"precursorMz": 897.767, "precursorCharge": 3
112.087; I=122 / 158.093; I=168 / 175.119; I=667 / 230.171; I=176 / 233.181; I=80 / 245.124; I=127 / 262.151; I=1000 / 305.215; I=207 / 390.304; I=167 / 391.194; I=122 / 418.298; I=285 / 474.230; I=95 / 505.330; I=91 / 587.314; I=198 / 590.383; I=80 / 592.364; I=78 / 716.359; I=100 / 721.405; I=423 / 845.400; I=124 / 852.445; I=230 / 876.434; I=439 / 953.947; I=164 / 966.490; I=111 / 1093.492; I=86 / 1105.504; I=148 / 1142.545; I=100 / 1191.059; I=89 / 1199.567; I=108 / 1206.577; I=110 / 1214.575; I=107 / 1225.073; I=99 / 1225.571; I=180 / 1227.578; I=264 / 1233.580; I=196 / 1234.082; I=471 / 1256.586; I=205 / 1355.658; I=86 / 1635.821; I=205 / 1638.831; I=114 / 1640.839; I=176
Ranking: {"[TMTpro]-LSSEMNTSTVNSAREELM[Oxidation]ESR": "good"}
Molecular formula: C101[13C]7H184N30[15N]2O43S2 | Calculated monoisotopic mass: 2690.2812 Da | Backbone bonds with an ion: 9 of 20 | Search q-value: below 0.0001 | Taxon: Homo sapiens | Residues whose order the peaks leave open: T7-M18
Fragment ions: 175.119 -> y1; 262.151 -> y2; 391.194 -> y3; 418.298 -> b1; 505.330 -> b2; 592.364 -> b3; 721.405 -> b4; 852.445 -> b5; 966.490 -> b6; 158.093 -> y1-NH3; 245.124 -> y2-NH3; 474.230 -> y4-CH4SO; 587.314 -> y5-CH4SO; 716.359 -> y6-CH4SO; 845.400 -> y7-CH4SO; 1142.545 -> b18-NH3 2+; 1206.577 -> b19-H2O 2+; 390.304 -> a1; 876.434 -> parent-CH4SO 3+; 112.087 -> imm(R-NH3); 305.215 -> whole tag

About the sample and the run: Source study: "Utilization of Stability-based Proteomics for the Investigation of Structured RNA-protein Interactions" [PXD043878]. Taxonomy: Homo sapiens. Sample conditions: strain: LNCaP; material: nuclear lysate. The peptides come from proteins digested with trypsin. MS/MS on Orbitrap Exploris 480, fragmentation by HCD.